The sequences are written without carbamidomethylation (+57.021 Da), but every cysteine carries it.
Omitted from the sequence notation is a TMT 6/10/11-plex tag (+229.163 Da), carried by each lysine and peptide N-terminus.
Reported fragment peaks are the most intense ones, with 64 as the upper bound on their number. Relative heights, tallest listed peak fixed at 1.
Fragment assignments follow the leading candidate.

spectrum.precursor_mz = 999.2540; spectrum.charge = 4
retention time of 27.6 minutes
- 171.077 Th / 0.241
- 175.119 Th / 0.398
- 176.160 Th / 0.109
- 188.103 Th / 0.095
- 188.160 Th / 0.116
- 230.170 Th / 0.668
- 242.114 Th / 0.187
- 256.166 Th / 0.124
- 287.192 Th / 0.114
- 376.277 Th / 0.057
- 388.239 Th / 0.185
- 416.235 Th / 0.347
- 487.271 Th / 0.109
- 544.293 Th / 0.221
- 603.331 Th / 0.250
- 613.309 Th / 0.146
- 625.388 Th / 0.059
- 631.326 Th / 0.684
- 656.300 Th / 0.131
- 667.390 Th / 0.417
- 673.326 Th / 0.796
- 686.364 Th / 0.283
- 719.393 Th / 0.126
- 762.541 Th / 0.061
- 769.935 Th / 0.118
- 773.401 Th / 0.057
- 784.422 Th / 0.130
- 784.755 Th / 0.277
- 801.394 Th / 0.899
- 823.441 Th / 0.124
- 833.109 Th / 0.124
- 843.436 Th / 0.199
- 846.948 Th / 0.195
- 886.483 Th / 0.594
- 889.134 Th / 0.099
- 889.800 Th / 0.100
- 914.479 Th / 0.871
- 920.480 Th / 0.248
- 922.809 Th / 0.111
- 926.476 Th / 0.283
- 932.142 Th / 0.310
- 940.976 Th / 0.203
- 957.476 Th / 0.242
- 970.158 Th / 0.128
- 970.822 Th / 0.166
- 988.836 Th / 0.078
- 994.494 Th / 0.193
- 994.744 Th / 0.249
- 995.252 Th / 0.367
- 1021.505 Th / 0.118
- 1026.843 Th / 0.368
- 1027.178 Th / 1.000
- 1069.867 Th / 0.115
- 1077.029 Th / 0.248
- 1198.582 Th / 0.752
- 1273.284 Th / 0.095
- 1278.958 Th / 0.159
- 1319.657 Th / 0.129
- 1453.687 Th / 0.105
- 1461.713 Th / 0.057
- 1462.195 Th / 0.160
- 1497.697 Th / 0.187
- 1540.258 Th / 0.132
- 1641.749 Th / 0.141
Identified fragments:
* 175.12 = y1
* 673.33 = y7
* 843.44 = y9
* 957.48 = y10
* 1198.58 = y13
* 1497.70 = y16
* 1641.75 = y18
* 287.19 = b1
* 416.24 = b2
* 487.27 = b3
* 544.29 = b4
* 631.33 = b5
* 801.39 = b7
* 914.48 = b8
* 833.11 = b20^3
* 889.80 = b22^3
* 656.30 = y7-NH3
* 1077.03 = y21-H2O^2
* 613.31 = b5-H2O
* 388.24 = a2
* 603.33 = a5
* 773.40 = a7
* 886.48 = a8
* 171.08 = int. P[Oxidation]G
* 242.11 = int. P[Oxidation]GA
* 230.17 = cleaved tag
Candidate sequences:
- GEAGSP[Oxidation]GIPGPKGEDGKDGSP[Oxidation]GEP[Oxidation]GANGLP[Oxidation]GAAGER, very weak
- GEAGSP[Oxidation]GIP[Oxidation]GPKGEDGKDGSPGEP[Oxidation]GANGLP[Oxidation]GAAGER, very weak
Localization is not certain.
Precursor neutral mass: 3992.987 Da

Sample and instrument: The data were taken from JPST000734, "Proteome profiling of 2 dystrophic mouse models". Origin (species): Mus musculus. Muscle cryosections lysed in SDS, filter-aided digestion with trypsin, TMT10plex labelling, IPG-IEF pH 3.7-4.9 peptide fractionation; nanoLC C18 with DMSO/formic acid gradient, Q Exactive data-dependent top-5 HCD. Sample details: strain: C57BL/6 background; material: tibialis anterior muscle; health: mixed: healthy and Duchenne muscular dystrophy models; time: 16 weeks of age; multiplexed genotypes: wild type, mdx, mdx52 (3 mice each); fraction: IEF fraction 52. The protease used was trypsin. Instrument = Q Exactive; fragmentation = HCD.